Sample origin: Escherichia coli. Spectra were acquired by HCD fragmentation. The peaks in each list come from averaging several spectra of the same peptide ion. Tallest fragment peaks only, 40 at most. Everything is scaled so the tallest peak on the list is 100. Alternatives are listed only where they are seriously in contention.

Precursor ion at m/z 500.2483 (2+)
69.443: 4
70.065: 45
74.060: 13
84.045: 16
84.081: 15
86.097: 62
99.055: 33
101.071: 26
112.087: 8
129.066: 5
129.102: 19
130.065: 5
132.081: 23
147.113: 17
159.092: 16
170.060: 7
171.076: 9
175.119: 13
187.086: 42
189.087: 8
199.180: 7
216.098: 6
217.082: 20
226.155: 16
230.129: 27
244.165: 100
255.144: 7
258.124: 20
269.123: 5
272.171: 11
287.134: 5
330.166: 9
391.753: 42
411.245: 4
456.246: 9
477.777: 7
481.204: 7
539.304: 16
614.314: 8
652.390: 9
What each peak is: 70.065 Imm-P, 84.045 Imm-Q-NH3, 84.081 Imm-K-NH3, 101.071 Imm-Q, 129.102 y1-H2O, 147.113 y1, 159.092 Imm-W, 226.155 y2-H2O, 230.129 a2, 244.165 y2, 258.124 b2, 269.123 QSA-H2O internal, 287.134 QSA internal, 456.246 y4, 614.314 y6
Putative peptide: AWQSAPDPK
ID confidence: 99%
Close rivals: none found
Modifications: none; Chemical formula: C45H66N12O14; Calculated mass: 998.4821 Da; Organism: Escherichia coli; Stretches of unproven order: A1-W2, S4-A5, P6-D7